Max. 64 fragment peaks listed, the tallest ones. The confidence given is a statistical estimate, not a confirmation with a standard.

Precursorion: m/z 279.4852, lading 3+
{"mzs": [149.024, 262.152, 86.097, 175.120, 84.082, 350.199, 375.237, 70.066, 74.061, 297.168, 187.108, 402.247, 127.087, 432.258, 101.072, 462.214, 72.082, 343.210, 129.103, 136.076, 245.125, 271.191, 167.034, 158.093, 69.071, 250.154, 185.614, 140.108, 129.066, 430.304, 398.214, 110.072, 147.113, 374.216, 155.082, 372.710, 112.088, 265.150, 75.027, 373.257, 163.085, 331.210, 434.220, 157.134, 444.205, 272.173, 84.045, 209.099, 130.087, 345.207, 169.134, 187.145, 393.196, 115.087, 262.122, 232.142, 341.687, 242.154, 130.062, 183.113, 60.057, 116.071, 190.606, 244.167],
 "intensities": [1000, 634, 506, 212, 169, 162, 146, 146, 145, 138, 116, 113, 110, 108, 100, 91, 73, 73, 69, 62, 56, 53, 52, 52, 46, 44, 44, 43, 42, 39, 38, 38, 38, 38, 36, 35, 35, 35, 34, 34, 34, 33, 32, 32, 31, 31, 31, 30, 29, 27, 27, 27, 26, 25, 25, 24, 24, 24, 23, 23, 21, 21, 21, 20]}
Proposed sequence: M[Oxidation]RGTISR (confidence 95%)
PTMs: oxidation on M1; Formula: C32H61N13O11S; Mass error: +0.4 ppm; Intensity explained: 38%; Measured neutral mass: 835.434 Da; Residues whose order the peaks leave open: R2-T4
Peak identities:
74.061	Imm-T
86.097	Imm-L/I
112.088	Imm-R-NH3
158.093	y1-NH3
175.120	y1
245.125	y2-NH3
262.152	y2
297.168	b3-CH4SO
345.207	y6^2
375.237	y3
398.214	b4-CH4SO
434.220	a4
444.205	b4-H2O
462.214	b4

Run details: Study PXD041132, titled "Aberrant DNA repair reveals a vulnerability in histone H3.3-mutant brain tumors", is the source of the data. Sample origin: Homo sapiens. Conditions of this sample: strain: U2OS; material: cells (histone gel bands from total extract). Proteins were digested with trypsin. Spectra were recorded on Q Exactive HF using HCD fragmentation.